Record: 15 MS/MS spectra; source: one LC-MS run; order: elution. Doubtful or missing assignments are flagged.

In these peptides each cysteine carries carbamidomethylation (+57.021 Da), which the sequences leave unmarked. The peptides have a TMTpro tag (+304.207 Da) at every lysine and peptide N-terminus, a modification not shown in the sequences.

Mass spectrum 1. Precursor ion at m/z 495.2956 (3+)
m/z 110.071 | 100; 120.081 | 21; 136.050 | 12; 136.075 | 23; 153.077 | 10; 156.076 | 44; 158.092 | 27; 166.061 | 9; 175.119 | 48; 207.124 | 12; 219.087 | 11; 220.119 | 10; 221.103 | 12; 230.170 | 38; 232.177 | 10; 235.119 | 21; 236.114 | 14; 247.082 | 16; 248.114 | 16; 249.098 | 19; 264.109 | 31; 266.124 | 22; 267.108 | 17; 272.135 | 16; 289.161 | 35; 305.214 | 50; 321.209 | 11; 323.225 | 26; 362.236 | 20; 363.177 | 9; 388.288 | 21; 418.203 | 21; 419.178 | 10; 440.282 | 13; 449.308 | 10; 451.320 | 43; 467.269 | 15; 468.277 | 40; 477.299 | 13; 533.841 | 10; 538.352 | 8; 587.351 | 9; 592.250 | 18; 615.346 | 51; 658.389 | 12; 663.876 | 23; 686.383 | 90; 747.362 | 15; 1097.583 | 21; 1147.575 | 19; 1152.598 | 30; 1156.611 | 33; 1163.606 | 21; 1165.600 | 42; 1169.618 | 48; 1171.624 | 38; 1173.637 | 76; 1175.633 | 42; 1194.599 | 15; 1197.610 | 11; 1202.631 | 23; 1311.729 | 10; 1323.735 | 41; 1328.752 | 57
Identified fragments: 175.119: y1; 289.161: y2; 418.203: y3; 747.362: y6; 477.299: b3^2; 533.841: b4^2; 158.092: y1-NH3; 272.135: y2-NH3; 305.214: intact tag
Best candidate: KESLENR (moderate); alternatively KVTEENR (very low)
Another sequence also explains some of the peaks.

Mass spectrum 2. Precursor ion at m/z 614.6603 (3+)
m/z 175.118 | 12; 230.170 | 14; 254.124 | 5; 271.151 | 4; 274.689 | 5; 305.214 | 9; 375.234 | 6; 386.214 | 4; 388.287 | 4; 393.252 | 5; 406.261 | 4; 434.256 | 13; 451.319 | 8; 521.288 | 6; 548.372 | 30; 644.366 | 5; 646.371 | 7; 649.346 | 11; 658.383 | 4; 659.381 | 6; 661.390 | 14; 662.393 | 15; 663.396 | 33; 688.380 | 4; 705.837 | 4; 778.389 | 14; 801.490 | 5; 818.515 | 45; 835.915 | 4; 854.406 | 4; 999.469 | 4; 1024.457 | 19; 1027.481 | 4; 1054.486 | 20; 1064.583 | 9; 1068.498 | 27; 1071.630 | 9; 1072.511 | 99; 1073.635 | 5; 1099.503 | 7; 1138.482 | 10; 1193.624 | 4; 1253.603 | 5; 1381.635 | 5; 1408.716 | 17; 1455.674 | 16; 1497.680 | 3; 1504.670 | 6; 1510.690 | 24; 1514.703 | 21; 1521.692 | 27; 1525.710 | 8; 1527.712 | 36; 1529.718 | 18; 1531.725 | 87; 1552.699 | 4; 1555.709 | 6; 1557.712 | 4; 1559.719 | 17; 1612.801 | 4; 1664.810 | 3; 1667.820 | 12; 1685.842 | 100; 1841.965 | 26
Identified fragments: 451.319: y1; 548.372: y2; 274.689: y2^2; 818.515: y4; 1064.583: y6; 1193.624: y7; 1408.716: y9; 434.256: b1; 521.288: b2; 649.346: b3; 778.389: b4; 1024.457: b6; 801.490: y4-NH3; 406.261: a1; 1841.965: parent; 305.214: intact tag
Best candidate: ESQEMDNRPK (very high)
Protein's organism: Mus musculus

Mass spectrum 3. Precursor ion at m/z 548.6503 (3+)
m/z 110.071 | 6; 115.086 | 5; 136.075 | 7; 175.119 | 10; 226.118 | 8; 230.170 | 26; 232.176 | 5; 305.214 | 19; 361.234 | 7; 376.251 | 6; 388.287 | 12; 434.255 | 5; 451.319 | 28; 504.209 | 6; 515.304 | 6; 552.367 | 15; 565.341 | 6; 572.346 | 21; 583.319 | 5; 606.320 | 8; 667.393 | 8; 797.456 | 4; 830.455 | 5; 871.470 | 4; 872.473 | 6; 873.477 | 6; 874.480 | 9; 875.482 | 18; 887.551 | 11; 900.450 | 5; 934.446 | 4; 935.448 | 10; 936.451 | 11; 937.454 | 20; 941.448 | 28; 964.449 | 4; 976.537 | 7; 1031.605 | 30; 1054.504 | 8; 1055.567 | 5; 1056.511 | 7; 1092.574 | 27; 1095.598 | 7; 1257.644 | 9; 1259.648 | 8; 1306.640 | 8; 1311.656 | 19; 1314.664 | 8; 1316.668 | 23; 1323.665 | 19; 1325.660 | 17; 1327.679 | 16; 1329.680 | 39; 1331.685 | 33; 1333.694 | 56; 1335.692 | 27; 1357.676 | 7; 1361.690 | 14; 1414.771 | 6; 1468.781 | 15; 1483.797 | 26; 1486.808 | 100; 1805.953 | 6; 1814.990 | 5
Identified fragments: 451.319: y1; 552.367: y2; 667.393: y3; 830.455: y4; 1055.567: y6; 376.251: b1; 1092.574: b7; 572.346: b3-NH3; 797.456: b5-NH3; 136.075: immonium Y; 305.214: intact tag
Best candidate: AGRPQYDTK (high)
Protein's organism: Mus musculus

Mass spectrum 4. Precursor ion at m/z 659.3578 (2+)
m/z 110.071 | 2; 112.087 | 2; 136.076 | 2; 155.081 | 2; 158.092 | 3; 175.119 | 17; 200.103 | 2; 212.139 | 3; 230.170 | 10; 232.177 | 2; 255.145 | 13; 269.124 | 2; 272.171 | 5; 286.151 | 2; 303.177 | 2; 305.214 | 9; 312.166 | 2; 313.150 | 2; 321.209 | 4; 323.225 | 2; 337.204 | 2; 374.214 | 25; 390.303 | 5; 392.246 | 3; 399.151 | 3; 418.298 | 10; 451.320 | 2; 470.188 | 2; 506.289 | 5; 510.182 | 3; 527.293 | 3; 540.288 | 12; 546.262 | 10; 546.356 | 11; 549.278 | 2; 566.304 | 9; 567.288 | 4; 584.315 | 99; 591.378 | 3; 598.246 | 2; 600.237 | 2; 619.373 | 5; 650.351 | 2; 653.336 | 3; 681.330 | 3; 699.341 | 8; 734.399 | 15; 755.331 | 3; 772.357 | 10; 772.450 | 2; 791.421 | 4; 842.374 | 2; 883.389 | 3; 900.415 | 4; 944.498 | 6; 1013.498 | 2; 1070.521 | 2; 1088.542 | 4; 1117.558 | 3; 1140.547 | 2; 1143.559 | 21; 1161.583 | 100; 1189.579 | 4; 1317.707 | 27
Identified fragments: 175.119: y1; 303.177: y2; 374.214: y3; 546.262: y5; 772.357: y7; 900.415: y8; 418.298: b1; 546.356: b2; 772.450: b4; 944.498: b6; 158.092: y1-NH3; 286.151: y2-NH3; 755.331: y7-NH3; 883.389: y8-NH3; 390.303: a1; 650.351: parent-H2O^2; 1317.707: parent; 399.151: internal PEGD; 470.188: internal PEGDA; 598.246: internal PEGDAQ; 112.087: immonium R-NH3; 305.214: intact tag
Best candidate: IQPEGDAQR (very high)
Protein's organism: Mus musculus

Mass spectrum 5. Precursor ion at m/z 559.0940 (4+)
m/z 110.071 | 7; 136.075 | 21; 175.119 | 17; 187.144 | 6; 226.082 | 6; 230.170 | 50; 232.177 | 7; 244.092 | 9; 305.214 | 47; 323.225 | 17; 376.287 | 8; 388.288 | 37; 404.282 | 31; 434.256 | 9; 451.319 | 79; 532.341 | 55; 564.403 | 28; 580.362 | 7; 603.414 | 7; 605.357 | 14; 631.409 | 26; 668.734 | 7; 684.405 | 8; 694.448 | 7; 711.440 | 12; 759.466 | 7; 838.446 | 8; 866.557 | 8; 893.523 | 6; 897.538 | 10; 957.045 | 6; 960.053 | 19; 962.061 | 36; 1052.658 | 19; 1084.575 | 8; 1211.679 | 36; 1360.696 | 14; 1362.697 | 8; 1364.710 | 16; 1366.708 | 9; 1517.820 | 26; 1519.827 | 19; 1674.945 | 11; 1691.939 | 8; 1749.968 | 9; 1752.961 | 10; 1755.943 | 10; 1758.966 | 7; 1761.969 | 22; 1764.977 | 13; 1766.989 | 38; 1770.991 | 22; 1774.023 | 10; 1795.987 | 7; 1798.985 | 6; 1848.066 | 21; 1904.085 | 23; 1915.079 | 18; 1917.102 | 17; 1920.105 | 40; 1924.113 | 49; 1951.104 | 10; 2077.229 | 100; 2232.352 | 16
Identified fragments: 451.319: y1; 580.362: y2; 838.446: y4; 684.405: y6^2; 434.256: b1; 866.557: b2; 305.214: intact tag
Best candidate: EKPKEEEK (high)
Protein's organism: Mus musculus

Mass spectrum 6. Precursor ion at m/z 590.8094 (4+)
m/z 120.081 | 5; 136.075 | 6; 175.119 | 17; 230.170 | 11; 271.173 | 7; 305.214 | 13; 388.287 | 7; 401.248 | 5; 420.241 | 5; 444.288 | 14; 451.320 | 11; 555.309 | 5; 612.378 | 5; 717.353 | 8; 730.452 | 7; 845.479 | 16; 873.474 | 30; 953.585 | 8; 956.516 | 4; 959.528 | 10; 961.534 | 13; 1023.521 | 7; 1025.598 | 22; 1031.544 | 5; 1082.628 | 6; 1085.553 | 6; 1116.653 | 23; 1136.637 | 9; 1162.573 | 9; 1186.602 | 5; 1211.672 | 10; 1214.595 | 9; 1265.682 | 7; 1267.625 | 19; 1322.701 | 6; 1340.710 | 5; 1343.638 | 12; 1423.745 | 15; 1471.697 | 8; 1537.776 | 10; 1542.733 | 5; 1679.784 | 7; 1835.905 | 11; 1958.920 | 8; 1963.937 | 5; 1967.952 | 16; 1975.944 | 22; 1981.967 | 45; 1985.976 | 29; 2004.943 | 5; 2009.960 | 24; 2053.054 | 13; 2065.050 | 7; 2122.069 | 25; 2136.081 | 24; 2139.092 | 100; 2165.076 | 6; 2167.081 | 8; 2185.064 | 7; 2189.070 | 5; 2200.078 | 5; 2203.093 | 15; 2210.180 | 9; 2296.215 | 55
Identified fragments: 175.119: y1; 953.585: y5; 1082.628: y6; 1211.672: y7; 1340.710: y8; 873.474: b5; 1322.701: y8-H2O; 1423.745: y9-CH4SO; 1835.905: y13-CH4SO; 271.173: b2-NH3^2; 612.378: b3-NH3; 956.516: b6-CH4SO; 1085.553: b7-CH4SO; 1214.595: b8-CH4SO; 1343.638: b9-CH4SO; 1471.697: b10-CH4SO; 1542.733: b11-CH4SO; 845.479: a5; 120.081: immonium F; 305.214: intact tag
Best candidate: RPAEDM[Oxidation]EEEQAFKR (high)
Protein's organism: Mus musculus

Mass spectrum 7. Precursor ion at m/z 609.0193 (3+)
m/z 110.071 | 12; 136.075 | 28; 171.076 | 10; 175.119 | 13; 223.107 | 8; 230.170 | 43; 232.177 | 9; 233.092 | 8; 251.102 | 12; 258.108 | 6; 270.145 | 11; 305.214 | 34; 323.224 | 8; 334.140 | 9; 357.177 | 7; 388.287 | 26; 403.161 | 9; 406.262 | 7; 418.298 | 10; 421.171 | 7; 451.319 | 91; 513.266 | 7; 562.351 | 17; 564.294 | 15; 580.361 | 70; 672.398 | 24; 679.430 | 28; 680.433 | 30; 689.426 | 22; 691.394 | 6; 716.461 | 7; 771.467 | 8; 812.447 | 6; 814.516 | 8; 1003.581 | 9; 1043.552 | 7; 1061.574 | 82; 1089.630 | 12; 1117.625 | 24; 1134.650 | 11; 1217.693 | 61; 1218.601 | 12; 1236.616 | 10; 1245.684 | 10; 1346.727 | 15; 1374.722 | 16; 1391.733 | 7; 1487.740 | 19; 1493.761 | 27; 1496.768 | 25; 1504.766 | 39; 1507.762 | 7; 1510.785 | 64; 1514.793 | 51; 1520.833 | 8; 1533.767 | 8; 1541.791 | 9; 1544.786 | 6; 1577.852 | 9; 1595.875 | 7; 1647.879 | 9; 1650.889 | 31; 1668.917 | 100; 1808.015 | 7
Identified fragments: 451.319: y1; 580.361: y2; 418.298: b1; 689.426: b3; 1003.581: b6; 1117.625: b7; 1245.684: b8; 1374.722: b9; 562.351: y2-H2O; 691.394: y3-NH3; 672.398: b3-NH3; 771.467: b4-NH3; 1089.630: a7; 1217.693: a8; 1346.727: a9; 305.214: intact tag
Best candidate: IRDVTNNQEK (very high)
Protein's organism: Mus musculus

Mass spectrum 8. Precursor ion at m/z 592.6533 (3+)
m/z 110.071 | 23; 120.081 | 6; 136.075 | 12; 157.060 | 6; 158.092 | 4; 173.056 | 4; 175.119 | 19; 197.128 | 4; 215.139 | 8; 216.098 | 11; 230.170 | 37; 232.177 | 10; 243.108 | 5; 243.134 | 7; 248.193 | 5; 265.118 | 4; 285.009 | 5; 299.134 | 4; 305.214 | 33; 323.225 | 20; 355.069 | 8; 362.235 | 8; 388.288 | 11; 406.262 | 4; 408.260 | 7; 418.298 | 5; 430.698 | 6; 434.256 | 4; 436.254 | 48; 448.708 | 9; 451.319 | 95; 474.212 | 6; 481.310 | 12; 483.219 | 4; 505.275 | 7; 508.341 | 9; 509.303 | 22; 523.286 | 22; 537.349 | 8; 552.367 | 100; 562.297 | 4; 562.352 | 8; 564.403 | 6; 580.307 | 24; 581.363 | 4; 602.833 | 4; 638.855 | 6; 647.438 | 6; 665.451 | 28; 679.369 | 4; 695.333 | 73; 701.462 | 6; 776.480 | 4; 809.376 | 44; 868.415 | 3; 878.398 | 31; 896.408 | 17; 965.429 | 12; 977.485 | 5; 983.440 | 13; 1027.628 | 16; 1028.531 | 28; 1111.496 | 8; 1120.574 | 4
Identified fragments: 451.319: y1; 552.367: y2; 665.451: y3; 436.254: b1; 523.286: b2; 580.307: b3; 695.333: b4; 809.376: b5; 896.408: b6; 983.440: b7; 1111.496: b8; 647.438: y3-H2O; 776.480: y4-NH3; 505.275: b2-H2O; 562.297: b3-H2O; 878.398: b6-H2O; 965.429: b7-H2O; 408.260: a1; 868.415: a6; 173.056: internal GD; 197.128: internal LT-H2O; 215.139: internal LT; 216.098: internal SQ; 305.214: intact tag
Best candidate: MSGDNSSQLTK (very high)
Protein's organism: Mus musculus

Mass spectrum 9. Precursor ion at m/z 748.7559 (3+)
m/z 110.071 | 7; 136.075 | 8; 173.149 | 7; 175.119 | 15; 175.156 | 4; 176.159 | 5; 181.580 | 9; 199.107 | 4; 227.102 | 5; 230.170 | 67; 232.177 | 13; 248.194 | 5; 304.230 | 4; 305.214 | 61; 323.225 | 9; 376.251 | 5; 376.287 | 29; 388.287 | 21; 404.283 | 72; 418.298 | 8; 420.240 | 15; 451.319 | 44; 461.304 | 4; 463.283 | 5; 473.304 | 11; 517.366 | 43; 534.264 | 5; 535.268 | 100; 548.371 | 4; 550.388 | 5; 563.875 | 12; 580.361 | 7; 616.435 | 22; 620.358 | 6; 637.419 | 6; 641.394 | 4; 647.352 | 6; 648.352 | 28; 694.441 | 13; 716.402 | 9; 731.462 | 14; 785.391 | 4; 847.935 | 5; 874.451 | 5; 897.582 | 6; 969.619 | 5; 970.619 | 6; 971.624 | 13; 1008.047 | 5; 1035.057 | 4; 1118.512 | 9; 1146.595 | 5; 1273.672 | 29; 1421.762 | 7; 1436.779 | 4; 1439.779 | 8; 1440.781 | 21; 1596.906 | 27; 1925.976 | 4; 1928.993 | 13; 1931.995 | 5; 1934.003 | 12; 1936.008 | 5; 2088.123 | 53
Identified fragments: 451.319: y1; 550.388: y2; 637.419: y3; 694.441: y4; 563.875: y5^2; 1596.906: y9; 420.240: b1; 535.268: b2; 648.352: b3; 874.451: b5; 1118.512: b7; 847.935: b10^2; 620.358: a3; 305.214: intact tag
Best candidate: DDIPEEDKGSVK (very high)
Protein's organism: Mus musculus

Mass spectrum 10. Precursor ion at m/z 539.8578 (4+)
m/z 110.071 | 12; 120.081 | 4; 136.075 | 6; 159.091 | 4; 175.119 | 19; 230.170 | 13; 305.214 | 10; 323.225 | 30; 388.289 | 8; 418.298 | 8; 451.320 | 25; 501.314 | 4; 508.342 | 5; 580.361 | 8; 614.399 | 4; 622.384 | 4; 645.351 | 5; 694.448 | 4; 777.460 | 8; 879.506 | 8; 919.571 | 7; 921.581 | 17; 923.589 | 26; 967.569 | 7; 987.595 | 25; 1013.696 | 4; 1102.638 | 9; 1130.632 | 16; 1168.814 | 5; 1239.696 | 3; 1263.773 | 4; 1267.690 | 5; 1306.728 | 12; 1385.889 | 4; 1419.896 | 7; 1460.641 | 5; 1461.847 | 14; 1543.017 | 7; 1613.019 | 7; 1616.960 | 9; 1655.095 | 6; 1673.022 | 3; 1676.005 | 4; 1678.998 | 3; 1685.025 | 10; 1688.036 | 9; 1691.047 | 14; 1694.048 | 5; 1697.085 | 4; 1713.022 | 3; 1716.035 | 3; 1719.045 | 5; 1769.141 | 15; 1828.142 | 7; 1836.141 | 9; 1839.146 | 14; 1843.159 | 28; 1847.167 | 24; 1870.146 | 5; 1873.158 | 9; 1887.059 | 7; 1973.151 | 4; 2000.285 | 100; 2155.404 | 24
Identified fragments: 175.119: y1; 501.314: y4; 614.399: y5; 777.460: y6; 987.595: y8; 1419.896: y9; 1543.017: b5; 136.075: immonium Y; 305.214: intact tag
Best candidate: KKPIYINVIR (high)
Protein's organism: Mus musculus

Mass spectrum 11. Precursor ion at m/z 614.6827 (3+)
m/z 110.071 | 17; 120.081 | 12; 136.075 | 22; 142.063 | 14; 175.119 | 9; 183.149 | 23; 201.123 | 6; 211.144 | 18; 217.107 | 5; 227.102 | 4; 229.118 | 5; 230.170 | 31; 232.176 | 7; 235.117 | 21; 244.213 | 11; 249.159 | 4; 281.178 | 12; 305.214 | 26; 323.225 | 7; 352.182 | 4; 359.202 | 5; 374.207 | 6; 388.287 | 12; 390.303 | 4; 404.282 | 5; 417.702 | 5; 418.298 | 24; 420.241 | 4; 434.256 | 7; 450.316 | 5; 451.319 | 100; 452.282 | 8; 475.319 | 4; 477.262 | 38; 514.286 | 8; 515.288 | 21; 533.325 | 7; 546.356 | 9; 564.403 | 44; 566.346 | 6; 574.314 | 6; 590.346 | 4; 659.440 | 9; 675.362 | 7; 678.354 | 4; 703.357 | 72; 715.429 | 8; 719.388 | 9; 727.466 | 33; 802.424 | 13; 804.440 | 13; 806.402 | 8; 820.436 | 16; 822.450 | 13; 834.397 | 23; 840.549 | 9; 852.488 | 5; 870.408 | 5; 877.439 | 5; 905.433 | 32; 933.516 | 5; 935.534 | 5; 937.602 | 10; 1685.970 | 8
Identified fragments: 451.319: y1; 564.403: y2; 727.466: y3; 840.549: y4; 937.602: y5; 477.262: b2; 574.314: b3; 703.357: b4; 834.397: b5; 905.433: b6; 675.362: a4; 806.402: a5; 877.439: a6; 183.149: internal PL-CO; 211.144: internal PL; 227.102: internal PE; 374.207: internal PLY; 136.075: immonium Y; 305.214: intact tag
Best candidate: GDPEMAPLYLK (very high)
Protein's organism: Mus musculus

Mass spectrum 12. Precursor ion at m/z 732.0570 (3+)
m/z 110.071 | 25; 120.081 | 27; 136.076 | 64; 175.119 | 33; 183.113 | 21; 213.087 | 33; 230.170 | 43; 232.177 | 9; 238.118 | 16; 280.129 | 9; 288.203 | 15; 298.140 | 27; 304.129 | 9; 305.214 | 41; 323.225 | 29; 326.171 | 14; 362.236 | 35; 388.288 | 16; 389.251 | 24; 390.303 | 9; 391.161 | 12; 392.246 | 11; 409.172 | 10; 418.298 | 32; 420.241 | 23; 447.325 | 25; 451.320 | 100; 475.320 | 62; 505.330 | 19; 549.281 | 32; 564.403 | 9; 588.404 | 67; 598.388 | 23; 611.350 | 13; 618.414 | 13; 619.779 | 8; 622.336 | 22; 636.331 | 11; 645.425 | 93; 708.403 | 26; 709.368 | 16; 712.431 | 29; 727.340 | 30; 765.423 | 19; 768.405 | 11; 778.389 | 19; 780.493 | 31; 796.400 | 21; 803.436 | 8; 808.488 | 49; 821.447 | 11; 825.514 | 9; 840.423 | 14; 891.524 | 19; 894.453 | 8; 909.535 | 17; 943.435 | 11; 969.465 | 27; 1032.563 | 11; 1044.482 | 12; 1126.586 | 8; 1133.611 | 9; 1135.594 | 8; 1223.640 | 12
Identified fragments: 451.320: y1; 598.388: y2; 712.431: y3; 825.514: y4; 392.246: b1; 622.336: b3; 709.368: b4; 796.400: b5; 943.435: b6; 1044.482: b7; 808.488: y4-NH3; 778.389: b5-H2O; 768.405: a5; 326.171: internal PDL; 120.081: immonium F; 305.214: intact tag
Best candidate: STESSM[Oxidation]TPDLLNFK (very high)

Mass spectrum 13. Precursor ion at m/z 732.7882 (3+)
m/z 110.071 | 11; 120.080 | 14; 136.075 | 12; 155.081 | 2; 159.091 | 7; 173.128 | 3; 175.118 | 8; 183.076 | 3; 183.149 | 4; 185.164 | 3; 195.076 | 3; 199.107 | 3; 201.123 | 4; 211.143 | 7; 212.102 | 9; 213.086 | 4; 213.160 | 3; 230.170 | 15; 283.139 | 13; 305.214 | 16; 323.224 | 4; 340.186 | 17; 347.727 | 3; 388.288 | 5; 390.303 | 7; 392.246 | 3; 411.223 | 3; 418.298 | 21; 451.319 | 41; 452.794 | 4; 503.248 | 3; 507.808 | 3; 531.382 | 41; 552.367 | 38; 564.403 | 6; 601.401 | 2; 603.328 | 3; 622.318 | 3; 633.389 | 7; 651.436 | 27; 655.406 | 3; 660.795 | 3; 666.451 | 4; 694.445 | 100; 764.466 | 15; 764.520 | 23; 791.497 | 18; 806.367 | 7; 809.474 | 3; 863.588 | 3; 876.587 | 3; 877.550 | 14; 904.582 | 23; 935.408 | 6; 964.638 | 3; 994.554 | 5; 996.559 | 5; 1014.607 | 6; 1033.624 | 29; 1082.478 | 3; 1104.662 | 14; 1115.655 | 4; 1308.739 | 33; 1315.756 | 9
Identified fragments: 451.319: y1; 552.367: y2; 651.436: y3; 764.520: y4; 863.588: y5; 964.638: y6; 418.298: b1; 531.382: b2; 694.445: b3; 791.497: b4; 904.582: b5; 1033.624: b6; 1104.662: b7; 1315.756: b9-H2O; 390.303: a1; 666.451: a3; 876.587: a5; 173.128: internal TV-CO; 183.149: internal PL-CO; 185.164: internal VI-CO; 201.123: internal TV; 211.143: internal PL; 213.160: internal VI; 340.186: internal PLE; 411.223: internal PLEA; 503.248: internal YPLE; 136.075: immonium Y; 305.214: intact tag
Best candidate: IIYPLEAQTVIVTK (very high)
Protein's organism: Mus musculus

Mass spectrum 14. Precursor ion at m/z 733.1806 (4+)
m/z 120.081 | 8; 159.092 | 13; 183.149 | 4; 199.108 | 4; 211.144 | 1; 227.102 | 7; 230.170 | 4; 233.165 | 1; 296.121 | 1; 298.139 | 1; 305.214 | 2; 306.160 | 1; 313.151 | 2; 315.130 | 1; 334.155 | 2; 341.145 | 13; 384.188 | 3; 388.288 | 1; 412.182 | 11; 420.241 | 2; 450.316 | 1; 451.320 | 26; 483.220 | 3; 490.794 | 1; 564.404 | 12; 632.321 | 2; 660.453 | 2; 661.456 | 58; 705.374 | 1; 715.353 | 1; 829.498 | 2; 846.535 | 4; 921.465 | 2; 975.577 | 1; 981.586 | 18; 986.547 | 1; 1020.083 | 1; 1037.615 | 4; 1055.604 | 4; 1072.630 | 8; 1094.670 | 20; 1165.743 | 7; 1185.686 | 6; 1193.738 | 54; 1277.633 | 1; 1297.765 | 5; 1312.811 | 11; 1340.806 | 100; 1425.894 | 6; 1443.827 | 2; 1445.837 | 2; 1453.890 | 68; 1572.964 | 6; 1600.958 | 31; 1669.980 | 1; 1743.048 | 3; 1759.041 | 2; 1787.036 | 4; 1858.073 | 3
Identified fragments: 451.320: y1; 564.404: y2; 661.456: y3; 846.535: y5; 975.577: y6; 1072.630: y7; 981.586: b3; 1094.670: b4; 1193.738: b5; 1340.806: b6; 1453.890: b7; 1600.958: b8; 1787.036: b9; 1858.073: b10; 1055.604: y7-NH3; 1165.743: a5; 1312.811: a6; 1425.894: a7; 1572.964: a8; 1759.041: a9; 183.149: internal PL-CO; 199.108: internal PE-CO; 211.144: internal PL; 227.102: internal PE; 298.139: internal APE; 306.160: internal FW-CO; 315.130: internal ENA; 334.155: internal FW; 341.145: internal PEN; 412.182: internal APEN; 120.081: immonium F; 159.092: immonium W; 305.214: intact tag
Best candidate: KEDLVFIFWAPENAPLK (very high)
Protein's organism: Mus musculus

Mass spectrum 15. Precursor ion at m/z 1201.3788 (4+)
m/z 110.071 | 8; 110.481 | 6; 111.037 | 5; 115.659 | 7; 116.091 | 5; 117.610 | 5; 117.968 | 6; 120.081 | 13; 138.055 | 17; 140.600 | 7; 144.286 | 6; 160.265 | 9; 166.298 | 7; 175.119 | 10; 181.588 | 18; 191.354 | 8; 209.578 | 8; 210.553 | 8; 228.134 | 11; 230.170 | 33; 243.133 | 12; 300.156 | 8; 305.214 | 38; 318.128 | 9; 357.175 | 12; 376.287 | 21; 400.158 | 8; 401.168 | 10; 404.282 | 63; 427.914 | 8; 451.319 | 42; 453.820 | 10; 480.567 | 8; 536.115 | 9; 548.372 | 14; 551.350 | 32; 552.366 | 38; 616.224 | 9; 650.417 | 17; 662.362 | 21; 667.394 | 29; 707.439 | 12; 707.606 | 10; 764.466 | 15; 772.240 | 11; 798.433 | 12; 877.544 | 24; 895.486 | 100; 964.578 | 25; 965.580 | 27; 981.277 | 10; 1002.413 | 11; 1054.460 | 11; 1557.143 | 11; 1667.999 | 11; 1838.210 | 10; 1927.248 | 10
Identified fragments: 451.319: y1; 552.366: y2; 667.394: y3; 798.433: y4; 895.486: y5; 404.282: b1; 551.350: b2; 650.417: b3; 707.439: b4; 764.466: b5; 877.544: b6; 964.578: b7; 376.287: a1; 228.134: internal NI; 243.133: internal EI; 300.156: internal GEI; 318.128: internal TSE; 357.175: internal IEN; 401.168: internal SPDT; 120.081: immonium F; 305.214: intact tag; 965.580: b7 isotope
Best candidate: VFVGGLSPDTSEEQIKEYFGAFGEIENIELPMDTK (high)
Protein's organism: Mus musculus

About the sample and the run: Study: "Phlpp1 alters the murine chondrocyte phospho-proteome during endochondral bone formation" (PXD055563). The sample derives from Mus musculus. enzyme=trypsin. The experiment used Orbitrap Fusion Lumos as its mass spectrometer.